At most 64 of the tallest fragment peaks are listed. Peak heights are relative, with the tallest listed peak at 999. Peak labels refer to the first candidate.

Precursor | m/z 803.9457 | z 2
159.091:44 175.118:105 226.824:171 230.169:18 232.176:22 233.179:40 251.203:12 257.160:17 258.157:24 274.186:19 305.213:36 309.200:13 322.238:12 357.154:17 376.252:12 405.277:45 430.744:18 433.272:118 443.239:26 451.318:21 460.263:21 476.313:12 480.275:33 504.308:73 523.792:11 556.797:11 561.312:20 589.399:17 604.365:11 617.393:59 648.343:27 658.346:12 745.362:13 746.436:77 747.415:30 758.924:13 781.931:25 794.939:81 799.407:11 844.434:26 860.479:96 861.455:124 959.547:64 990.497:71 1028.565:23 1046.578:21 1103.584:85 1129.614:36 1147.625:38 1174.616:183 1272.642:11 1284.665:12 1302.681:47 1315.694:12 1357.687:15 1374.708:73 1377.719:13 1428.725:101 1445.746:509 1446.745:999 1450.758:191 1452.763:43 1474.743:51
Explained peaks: 175.118 y1; 274.186 y2; 460.263 y3; 561.312 y4; 648.343 y5; 747.415 y6; 861.455 y7; 990.497 y8; 1103.584 y9; 1174.616 y10; 433.272 b1; 504.308 b2; 617.393 b3; 746.436 b4; 860.479 b5; 959.547 b6; 1046.578 b7; 1147.625 b8; 257.160 y2-NH3; 443.239 y3-NH3; 844.434 y7-NH3; 1028.565 b7-H2O; 1129.614 b8-H2O; 1315.694 b9-H2O; 405.277 a1; 476.313 a2; 589.399 a3; 794.939 precursor-H2O++; 159.091 imm(W); 305.213 intact tag
Peptide candidates:
1. [+304.2071]-QALENVSTWVR (prob. 99%)
Modifications: a TMTpro tag on the N-terminus | Molecular formula: C65[13C]7H116N18[15N]2O21 | Mass error: -1.9 ppm | Intensity explained: 38% | Cleavages seen: 10 of 10 | Observed mass: 1605.877 Da

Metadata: The peptides come from proteins digested with trypsin. Note that the instrument was Orbitrap Fusion Lumos.